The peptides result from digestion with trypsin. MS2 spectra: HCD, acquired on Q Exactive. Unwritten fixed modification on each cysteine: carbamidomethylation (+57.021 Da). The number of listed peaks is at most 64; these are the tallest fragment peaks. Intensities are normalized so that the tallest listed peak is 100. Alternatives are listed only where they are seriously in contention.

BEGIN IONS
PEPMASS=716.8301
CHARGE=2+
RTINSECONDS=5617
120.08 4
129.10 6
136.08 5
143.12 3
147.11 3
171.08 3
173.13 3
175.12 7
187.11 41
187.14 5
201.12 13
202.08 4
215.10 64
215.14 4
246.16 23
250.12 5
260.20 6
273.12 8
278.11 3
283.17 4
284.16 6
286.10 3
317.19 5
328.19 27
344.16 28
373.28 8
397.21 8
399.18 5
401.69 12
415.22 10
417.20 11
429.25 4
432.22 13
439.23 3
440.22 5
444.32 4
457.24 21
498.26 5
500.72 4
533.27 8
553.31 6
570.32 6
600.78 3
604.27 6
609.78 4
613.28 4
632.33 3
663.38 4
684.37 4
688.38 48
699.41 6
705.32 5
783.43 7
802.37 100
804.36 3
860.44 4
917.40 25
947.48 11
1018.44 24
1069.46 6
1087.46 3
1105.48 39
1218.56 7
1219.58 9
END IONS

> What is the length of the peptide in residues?
14 residues.

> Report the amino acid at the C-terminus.
R (arginine).

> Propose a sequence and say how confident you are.
DVLSTDPTGDADAR
Confidence: 0.99

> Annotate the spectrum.
- y8, 802.37
- b2, 215.10
- a2, 187.11
- y11, 1105.48
- y3-NH3, 344.16
- b3, 328.19
- y9, 917.40
- y10, 1018.44
- y2, 246.16
- int LS, 201.12
- y4, 432.22
- y8^2, 401.69
- int LSTD, 417.20
- b4, 415.22
- b4-H2O, 397.21
- y1, 175.12
- y12, 1218.56
- y6, 604.27
- y7, 705.32
- b5-H2O, 498.26
- y10-H2O^2, 500.72
- y12^2, 609.78
- b6-H2O, 613.28
- int LS-CO, 173.13
- y11-H2O, 1087.46
- y12-H2O^2, 600.78

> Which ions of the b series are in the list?
b2, b3 and b4.

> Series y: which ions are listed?
y1, y2, y4, y6, y7, y8, y9, y10, y11 and y12.